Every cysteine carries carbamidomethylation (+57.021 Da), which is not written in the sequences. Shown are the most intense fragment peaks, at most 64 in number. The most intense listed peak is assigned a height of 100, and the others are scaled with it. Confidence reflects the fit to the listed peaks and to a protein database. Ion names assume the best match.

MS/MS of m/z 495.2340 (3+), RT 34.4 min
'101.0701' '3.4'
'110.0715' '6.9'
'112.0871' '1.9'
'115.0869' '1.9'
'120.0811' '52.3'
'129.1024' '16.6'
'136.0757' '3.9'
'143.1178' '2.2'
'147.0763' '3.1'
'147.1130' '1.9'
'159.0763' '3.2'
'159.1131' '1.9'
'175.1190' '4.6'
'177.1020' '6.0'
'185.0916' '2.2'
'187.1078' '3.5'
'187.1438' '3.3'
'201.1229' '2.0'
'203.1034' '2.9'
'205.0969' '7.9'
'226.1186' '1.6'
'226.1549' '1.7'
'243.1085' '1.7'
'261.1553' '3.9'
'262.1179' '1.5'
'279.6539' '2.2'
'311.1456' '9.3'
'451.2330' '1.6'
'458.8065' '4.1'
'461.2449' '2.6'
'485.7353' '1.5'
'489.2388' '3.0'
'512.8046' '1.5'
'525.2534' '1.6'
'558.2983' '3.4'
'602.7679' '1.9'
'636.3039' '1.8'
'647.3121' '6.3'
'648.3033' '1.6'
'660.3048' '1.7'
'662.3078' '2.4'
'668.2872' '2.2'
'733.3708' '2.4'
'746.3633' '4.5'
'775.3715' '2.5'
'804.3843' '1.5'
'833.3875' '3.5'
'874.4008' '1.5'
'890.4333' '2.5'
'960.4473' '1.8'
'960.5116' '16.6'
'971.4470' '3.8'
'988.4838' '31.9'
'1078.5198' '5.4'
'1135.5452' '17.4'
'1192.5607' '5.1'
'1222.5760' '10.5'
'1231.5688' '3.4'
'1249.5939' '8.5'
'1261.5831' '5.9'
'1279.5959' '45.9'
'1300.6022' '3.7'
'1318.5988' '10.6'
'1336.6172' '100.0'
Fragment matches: imm. R-NH3 112.0871 | imm. F 120.0811 | internal-GT 159.0763 | a2 177.1020 | internal-PS 185.0916 | b2 205.0969 | b3 262.1179 | y9++ 489.2388 | b13-H2O++ 602.7679 | y6 647.3121 | y14-NH3++ 660.3048 | y9-NH3 960.4473 | y10 1078.5198 | y11 1135.5452 | y12 1222.5760 | y13-H2O 1261.5831 | y13 1279.5959 | y14-H2O 1318.5988 | y14 1336.6172
Rank 1: FGGSGTSSRPSSNRS [99%]
Modified residues: none; Elemental formula: C58H94N22O24; Calculated monoisotopic mass: 1482.6811 Da; Error: -0.6 ppm; Bond coverage: 7 of 14; Precursor neutral mass: 1482.680 Da

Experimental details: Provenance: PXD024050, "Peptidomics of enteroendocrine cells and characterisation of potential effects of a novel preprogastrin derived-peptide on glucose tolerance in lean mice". Species of origin: Mus musculus. The peptides under study were measured in the absence of a protease digestion step. The mass spectrometer used for acquisition was Q Exactive.